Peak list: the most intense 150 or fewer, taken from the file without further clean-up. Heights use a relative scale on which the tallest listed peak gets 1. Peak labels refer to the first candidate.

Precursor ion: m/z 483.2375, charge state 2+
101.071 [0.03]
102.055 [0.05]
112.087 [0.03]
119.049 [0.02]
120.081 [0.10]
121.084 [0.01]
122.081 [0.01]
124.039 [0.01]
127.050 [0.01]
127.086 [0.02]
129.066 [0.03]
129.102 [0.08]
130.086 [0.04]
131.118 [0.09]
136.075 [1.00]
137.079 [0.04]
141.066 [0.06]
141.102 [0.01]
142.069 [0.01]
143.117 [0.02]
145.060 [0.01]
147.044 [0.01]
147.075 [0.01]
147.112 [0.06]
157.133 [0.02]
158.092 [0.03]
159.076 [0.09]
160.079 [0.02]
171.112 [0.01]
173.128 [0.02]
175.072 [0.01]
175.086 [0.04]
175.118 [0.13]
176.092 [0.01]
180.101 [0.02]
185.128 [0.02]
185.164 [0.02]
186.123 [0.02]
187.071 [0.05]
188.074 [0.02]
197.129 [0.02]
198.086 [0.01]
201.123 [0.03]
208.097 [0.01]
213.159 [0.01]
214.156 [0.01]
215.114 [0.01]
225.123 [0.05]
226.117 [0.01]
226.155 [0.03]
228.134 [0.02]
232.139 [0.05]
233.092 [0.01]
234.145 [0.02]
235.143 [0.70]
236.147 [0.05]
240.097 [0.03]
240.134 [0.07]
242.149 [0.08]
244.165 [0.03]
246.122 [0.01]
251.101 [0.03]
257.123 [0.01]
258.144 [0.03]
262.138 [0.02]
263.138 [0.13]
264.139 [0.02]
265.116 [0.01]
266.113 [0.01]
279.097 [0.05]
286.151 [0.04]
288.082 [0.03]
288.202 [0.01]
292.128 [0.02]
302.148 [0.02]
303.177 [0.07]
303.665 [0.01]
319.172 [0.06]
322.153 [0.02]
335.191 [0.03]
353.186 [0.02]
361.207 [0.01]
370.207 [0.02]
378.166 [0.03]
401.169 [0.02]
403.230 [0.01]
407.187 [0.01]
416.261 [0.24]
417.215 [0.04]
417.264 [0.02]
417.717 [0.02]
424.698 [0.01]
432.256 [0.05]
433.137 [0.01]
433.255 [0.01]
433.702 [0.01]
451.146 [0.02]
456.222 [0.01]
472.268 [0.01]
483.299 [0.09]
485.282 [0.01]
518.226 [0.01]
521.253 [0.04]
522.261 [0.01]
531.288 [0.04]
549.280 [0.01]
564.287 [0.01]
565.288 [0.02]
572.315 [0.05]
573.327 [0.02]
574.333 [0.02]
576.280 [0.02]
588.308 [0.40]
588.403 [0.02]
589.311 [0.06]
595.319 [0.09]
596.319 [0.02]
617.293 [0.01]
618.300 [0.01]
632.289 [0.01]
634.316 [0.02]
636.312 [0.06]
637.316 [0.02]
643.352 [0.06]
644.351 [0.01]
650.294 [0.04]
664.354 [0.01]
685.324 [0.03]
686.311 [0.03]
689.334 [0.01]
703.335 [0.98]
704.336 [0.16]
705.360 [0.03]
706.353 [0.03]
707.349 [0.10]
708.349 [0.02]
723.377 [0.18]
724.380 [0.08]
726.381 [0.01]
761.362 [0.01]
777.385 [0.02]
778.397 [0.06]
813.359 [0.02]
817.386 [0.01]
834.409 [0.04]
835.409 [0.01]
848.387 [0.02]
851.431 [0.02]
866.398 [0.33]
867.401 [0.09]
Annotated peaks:
y1	175.118
y2	232.139
y3	303.177
y4	416.261
y5	531.288
y6	588.308
y7	703.335
y8	866.398
y8(2+)	433.702
b2	263.138
b3	378.166
y1-NH3	158.092
y2-NH3	215.114
y3-NH3	286.151
y7-H2O	685.324
y7-NH3	686.311
y8-H2O	848.387
y8-H2O(2+)	424.698
a2	235.143
internal-AG-CO	101.071
internal-AG	129.066
internal-IA-CO	157.133
internal-IA	185.128
internal-IAG	242.149
internal-YD-CO	251.101
internal-YD	279.097
internal-DGD	288.082
internal-YDGD	451.146
immonium R-NH3	112.087
immonium Y	136.075
immonium Y isotope	137.079
a2 isotope	236.147
b2 isotope	264.139
y4 isotope	417.264
y6 isotope	589.311
y7 isotope	704.336
y8 isotope	867.401
Interpretation: VYDGDIAGR (prob. 0.99)
PTMs: none | Theoretical neutral mass: 964.4614 Da | Error: -1.0 ppm | Matched intensity: 61% | Cleavages seen: 8 of 8 | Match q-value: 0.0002

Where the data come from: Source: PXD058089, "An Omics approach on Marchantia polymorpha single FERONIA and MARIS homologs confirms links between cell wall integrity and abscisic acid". Sample origin: Marchantia polymorpha. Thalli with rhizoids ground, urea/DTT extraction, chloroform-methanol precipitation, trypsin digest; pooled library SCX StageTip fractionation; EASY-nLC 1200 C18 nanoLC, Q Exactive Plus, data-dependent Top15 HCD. Experimental condition: run type: fraction series; material: thallus with rhizoids; pooled conditions: Tak-1, Tak-2, Mpfer-1, Mpmri-1; extract: strong cation exchange fractionation; fraction: SCX fraction 6. Protein cleavage by trypsin. Run on Q Exactive Plus, fragmented with HCD.